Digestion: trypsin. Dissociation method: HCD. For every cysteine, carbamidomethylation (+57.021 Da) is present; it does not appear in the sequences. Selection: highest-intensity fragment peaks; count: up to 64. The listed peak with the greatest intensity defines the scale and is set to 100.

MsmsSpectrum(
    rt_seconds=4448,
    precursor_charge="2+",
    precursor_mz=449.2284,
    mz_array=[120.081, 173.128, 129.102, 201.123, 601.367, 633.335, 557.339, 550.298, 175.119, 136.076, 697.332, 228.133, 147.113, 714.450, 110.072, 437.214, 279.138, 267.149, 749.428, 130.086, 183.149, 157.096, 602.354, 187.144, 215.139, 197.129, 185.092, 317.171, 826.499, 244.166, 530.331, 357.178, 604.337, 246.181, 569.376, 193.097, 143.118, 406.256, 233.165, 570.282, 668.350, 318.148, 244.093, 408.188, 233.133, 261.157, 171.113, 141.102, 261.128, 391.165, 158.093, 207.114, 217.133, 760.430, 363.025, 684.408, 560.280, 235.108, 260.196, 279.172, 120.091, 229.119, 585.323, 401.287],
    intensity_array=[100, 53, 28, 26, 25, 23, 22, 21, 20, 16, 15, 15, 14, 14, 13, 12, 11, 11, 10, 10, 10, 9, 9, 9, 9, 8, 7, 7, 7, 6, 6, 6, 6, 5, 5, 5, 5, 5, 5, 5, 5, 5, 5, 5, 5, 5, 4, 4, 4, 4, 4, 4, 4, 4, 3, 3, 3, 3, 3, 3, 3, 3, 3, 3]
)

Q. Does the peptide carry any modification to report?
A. Yes, it is modified: oxidation on M3.

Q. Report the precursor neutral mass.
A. Applying (m/z − 1.00728) × 2 yields 896.442 Da.

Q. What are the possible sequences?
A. SLM[+15.9949]IFDR (confidence 95%)

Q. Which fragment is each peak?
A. 120.08: imm. F | 158.09: y1-NH3 | 173.13: a2 | 175.12: y1 | 201.12: b2 | 437.21: y3 | 550.30: y4 | 633.34: y5-CH4SO | 697.33: y5

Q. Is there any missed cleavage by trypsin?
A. No missed sites.